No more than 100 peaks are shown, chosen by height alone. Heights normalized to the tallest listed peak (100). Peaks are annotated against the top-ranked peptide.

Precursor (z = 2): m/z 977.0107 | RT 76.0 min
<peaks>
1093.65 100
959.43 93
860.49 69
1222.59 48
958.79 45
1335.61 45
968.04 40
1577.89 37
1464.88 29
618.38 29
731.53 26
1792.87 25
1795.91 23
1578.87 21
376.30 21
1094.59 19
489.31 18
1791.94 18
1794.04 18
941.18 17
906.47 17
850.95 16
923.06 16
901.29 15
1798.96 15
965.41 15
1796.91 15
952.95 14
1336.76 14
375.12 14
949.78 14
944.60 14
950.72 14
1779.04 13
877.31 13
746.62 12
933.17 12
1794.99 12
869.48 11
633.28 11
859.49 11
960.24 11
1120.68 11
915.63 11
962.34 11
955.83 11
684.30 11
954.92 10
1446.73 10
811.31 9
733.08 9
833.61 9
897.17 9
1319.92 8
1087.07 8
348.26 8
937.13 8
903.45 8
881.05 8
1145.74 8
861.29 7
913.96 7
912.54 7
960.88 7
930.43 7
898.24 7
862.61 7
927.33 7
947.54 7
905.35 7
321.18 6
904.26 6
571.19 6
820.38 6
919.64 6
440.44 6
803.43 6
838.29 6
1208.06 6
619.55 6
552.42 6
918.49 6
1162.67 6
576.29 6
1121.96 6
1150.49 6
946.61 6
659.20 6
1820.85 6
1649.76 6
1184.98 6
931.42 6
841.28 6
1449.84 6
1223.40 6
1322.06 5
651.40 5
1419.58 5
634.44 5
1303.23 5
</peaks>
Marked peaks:
375.12  y3 +AER
633.28  y5 +EE
746.62  y6 +I
833.61  y7 +S
1093.65  y9 +PY
1222.59  y10 +E
1335.61  y11 +I
1464.88  y12 +E
733.08  y12^2
1577.89  y13 +L
376.30  b1 +[+304.2071]-A
489.31  b2 +L
618.38  b3 +E
731.53  b4 +I
860.49  b5 +E
1120.68  b7 +PY
1449.84  b10 +SIE
1649.76  b12 +EA
1779.04  b13 +E
1446.73  y12-H2O
348.26  a1
968.04  parent-H2O^2
619.55  b3 M+1
634.44  y5 M+1
1094.59  y9 M+1
1223.40  y10 M+1
1336.76  y11 M+1
Putative peptide: [+304.2071]-ALEIEPYSIEEAER (very strong)
Monoisotopic mass: 1952.0063 Da
Precursor error: +0.3 ppm
Share of listed intensity explained: 43%
Cleavages seen: 12 of 13
Protein match: Zinc finger protein 593 homolog (CG3224, Q9W3Y0)
Location: 89-102
Stretches of unproven order: P6-Y7

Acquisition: The sample was taken from Drosophila melanogaster. Experimental condition: material: larval brain; extract: streptavidin pull-down of biotinylated proteins. Digested with trypsin. Instrument: Orbitrap Fusion Lumos; fragmentation: CID. The fragment scans are low resolution (about ±0.5 m/z).